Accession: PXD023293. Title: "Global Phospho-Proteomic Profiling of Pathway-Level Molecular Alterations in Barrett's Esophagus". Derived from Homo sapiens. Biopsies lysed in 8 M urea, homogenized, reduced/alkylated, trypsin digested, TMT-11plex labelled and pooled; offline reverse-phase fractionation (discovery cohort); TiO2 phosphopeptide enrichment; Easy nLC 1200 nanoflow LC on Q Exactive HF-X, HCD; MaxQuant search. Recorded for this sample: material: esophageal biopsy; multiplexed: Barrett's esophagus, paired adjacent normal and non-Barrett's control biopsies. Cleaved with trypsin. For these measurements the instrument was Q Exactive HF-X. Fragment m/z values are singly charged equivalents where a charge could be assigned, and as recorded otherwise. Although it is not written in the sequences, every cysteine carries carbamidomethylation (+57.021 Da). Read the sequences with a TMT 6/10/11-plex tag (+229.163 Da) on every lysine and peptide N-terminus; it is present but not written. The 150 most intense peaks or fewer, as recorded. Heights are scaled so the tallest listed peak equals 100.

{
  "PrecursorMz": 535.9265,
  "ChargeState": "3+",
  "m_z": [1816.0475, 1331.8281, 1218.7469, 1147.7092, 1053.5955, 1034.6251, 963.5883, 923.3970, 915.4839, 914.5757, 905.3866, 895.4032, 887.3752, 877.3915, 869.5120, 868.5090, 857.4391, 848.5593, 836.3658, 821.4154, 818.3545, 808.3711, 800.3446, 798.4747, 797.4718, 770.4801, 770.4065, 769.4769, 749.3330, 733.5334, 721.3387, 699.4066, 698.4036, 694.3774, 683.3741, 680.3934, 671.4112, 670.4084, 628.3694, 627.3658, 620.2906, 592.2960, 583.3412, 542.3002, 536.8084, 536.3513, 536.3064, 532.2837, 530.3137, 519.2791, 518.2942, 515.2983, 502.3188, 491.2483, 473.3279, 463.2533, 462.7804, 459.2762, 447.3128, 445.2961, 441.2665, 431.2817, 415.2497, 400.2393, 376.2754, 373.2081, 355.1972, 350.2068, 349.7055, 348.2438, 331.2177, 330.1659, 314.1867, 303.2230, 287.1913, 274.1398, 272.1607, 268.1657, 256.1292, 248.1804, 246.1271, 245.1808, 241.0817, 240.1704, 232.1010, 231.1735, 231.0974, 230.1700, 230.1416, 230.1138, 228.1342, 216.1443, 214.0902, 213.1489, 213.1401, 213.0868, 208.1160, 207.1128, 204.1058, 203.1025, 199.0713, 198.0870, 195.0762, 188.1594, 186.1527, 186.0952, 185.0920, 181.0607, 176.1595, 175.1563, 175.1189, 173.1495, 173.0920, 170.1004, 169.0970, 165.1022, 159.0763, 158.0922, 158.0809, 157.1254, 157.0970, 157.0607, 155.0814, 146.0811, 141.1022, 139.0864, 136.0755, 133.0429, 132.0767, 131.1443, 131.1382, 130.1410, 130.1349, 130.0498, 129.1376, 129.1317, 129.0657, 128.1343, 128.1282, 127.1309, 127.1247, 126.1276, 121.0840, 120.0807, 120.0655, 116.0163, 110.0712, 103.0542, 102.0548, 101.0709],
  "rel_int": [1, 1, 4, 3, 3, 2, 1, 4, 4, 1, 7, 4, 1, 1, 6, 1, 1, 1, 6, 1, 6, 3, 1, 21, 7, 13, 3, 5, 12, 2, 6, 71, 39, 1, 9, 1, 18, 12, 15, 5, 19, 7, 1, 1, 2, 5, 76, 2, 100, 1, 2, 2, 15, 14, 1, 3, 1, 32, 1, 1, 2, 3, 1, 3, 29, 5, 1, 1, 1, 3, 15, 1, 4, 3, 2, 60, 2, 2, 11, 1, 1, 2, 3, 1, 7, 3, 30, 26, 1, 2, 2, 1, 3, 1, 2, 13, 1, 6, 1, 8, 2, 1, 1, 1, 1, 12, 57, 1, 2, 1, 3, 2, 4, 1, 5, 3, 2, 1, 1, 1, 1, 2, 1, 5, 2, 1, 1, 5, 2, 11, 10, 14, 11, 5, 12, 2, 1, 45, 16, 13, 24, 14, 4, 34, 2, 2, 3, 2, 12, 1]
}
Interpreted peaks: immonium E at 102.05 | immonium F at 120.08 | immonium F isotope at 121.08 | reporter ion at 126.13 | reporter ion at 127.12 | reporter ion at 127.13 | reporter ion at 128.13 | reporter ion at 128.13 | reporter ion at 129.13 | reporter ion at 129.14 | reporter ion at 130.13 | reporter ion at 130.14 | reporter ion at 131.14 | reporter ion at 131.14 | immonium C(cam) at 133.04 | cleaved tag at 230.17 | cleaved tag isotope at 231.17 | a1 at 303.22 | b1 at 331.22 | y1 at 376.28 | a2 at 463.25 | b2 at 491.25 | y2-H2O at 518.29 | y2-NH3 at 519.28 | a3 at 592.30 | b3 at 620.29 | y3 at 683.37 | a4 at 721.34 | b4 at 749.33 | y4 at 770.41 | a5 at 808.37 | b5-H2O at 818.35 | b5 at 836.37 | y5 at 857.44 | a6 at 895.40 | b6-H2O at 905.39 | b6 at 923.40
Sequence: TCEESSFCK
Confidence in the match: 99%
Mods: only the fixed ones; Formula: C61[13C]8H110N14[15N]2O23S2; Calculated mass: 1604.7580 Da; Intensity explained: 34%; Organism: Homo sapiens; Measured neutral mass: 1604.758 Da; Order not shown by the fragments: F7-C8